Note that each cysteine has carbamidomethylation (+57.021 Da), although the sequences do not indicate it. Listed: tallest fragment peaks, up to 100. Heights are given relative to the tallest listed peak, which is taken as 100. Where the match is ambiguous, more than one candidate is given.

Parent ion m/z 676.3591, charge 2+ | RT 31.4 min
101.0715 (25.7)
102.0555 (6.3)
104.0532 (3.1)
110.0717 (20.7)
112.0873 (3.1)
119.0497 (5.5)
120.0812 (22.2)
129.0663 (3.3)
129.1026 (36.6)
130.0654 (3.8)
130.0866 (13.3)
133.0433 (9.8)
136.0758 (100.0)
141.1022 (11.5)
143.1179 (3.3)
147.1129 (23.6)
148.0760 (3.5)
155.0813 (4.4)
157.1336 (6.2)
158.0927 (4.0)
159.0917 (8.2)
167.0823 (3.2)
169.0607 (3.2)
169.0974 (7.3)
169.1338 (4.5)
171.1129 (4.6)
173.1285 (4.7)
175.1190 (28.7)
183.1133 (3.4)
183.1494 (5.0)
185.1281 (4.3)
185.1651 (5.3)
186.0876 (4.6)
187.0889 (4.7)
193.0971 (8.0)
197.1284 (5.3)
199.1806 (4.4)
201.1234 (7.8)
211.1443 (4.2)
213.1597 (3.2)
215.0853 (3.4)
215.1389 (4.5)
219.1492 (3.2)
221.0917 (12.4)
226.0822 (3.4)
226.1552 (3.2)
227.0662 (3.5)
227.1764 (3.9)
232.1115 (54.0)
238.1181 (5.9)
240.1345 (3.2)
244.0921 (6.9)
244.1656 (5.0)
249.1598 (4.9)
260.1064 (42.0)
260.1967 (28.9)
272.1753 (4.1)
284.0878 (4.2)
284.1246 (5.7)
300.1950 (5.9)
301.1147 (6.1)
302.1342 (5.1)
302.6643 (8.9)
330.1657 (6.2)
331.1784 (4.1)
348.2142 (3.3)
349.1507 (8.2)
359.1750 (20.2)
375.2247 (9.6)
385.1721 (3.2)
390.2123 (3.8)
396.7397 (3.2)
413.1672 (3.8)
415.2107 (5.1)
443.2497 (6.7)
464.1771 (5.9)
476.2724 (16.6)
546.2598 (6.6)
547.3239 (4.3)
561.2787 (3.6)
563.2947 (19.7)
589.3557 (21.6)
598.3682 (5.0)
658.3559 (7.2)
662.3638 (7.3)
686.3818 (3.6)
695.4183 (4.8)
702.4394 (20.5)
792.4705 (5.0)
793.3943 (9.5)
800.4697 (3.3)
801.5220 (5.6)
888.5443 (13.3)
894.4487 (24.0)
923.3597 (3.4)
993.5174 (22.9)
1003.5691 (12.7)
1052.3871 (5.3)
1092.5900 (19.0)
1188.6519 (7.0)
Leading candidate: YGQDSVILTDIK
Estimated probability: 99%
Elemental formula: C60H98N14O21 | Calculated monoisotopic mass: 1350.7031 Da | Precursor mass error: +0.4 ppm | Intensity explained: 39% | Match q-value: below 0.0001 | Neutral mass: 1350.704 Da | Residues the ladder does not order: S5-V6
Ions assigned: {"101.0715": "imm Q", "129.1026": "y1-H2O", "130.0866": "y1-NH3", "136.0758": "imm Y", "147.1129": "y1", "193.0971": "a2", "221.0917": "b2", "260.1967": "y2", "284.1246": "internal DSV-H2O", "301.1147": "internal GQD", "302.1342": "internal DSV", "330.1657": "internal LTD", "349.1507": "b3", "375.2247": "y3", "443.2497": "internal ILTD", "464.1771": "b4", "476.2724": "y4", "589.3557": "y5", "702.4394": "y6", "888.5443": "y8", "1003.5691": "y9", "1188.6519": "y11"}

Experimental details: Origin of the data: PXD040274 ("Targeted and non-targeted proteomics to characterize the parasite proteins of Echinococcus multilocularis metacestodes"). This one is from Echinococcus multilocularis. Sample details: material: metacestode vesicle tissue; method: nanoLC C18, Q Exactive, data-dependent label-free. Proteolysis: trypsin. Fragmentation by HCD.